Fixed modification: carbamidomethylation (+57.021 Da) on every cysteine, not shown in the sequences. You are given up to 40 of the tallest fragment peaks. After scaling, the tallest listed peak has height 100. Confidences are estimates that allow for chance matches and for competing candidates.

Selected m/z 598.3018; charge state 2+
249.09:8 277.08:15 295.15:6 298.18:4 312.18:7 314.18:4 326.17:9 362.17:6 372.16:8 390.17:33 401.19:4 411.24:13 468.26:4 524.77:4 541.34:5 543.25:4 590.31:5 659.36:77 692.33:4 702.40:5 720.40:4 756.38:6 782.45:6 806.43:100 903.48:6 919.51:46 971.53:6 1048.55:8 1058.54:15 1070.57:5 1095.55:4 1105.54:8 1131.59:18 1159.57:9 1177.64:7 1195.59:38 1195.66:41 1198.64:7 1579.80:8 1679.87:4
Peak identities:
  249.09 a2
  277.08 b2
  295.15 y2-NH3
  312.18 y2
  326.17 b3-CH4SO
  362.17 a3
  372.16 b3-H2O
  390.17 b3
  411.24 y3
  524.77 y8++
  659.36 y5
  806.43 y6
  919.51 y7
  1048.55 y8
  1195.59 p
Hits:
* M(+15.99)ELFFTVHR - almost certain
Share of listed intensity explained: 67%
Bonds covered: 6 of 8
Source protein: Exportin-4 (Xpo4, Q9ESJ0)
Observed mass: 1194.589 Da
Specificity: one end was not made by the enzyme
Stretches of unproven order: F5-T6, H8-R9

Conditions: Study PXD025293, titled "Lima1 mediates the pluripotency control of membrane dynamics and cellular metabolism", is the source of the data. The analysed material came from Mus musculus. Proteins were digested with trypsin. These spectra were measured on timsTOF Pro. Charge deconvolution was applied to those fragments whose charge was readable.